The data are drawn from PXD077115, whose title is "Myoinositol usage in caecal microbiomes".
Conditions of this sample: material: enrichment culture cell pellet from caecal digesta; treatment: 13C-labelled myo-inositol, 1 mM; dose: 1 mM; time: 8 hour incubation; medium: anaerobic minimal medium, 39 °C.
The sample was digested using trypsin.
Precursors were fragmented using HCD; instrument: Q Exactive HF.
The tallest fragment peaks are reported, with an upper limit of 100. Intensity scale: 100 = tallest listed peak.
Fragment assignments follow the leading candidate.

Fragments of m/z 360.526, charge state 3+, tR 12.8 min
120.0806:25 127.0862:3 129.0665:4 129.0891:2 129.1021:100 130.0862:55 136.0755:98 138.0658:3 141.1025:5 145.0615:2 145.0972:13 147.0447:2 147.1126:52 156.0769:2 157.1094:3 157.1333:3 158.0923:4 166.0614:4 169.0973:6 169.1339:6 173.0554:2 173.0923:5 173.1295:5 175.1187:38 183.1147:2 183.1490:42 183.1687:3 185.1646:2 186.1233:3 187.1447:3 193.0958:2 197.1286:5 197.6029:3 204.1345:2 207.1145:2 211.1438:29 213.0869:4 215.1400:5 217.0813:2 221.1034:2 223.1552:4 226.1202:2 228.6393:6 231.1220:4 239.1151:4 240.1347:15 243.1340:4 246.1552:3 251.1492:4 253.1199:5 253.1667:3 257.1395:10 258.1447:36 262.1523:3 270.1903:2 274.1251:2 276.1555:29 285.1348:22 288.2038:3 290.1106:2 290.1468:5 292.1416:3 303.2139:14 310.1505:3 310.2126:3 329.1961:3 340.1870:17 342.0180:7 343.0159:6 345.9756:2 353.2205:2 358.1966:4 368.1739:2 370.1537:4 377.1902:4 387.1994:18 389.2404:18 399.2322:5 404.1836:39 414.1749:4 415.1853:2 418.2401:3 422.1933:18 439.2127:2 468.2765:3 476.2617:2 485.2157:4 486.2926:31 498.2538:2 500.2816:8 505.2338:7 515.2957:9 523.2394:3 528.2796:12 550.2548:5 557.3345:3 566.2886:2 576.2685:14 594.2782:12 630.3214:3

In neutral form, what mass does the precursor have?
1078.556 Da, where the mass equals 3 times (m/z − 1.00728).

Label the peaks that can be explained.
| m/z | ion |
|---|---|
| 129.1021 | y1-H2O |
| 130.0862 | y1-NH3 |
| 147.1126 | y1 |
| 404.1836 | b3-H2O |
| 258.1447 | y2-H2O |
| 486.2926 | y4 |
| 276.1555 | y2 |
| 120.0806 | imm F |
| 285.1348 | b2 |
| 422.1933 | b3 |
| 389.2404 | y3 |
| 340.1870 | int PLE |
| 576.2685 | b5-H2O |
| 594.2782 | b5 |
| 257.1395 | a2 |
| 505.2338 | b4-H2O |
| 253.1199 | b4-H2O(2+) |
| 557.3345 | y5 |
| 292.1416 | int HTA-H2O |
| 310.1505 | int HTA |
| 523.2394 | b4 |

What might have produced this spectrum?
HFHTAPLEK 99%

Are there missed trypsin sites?
There are none.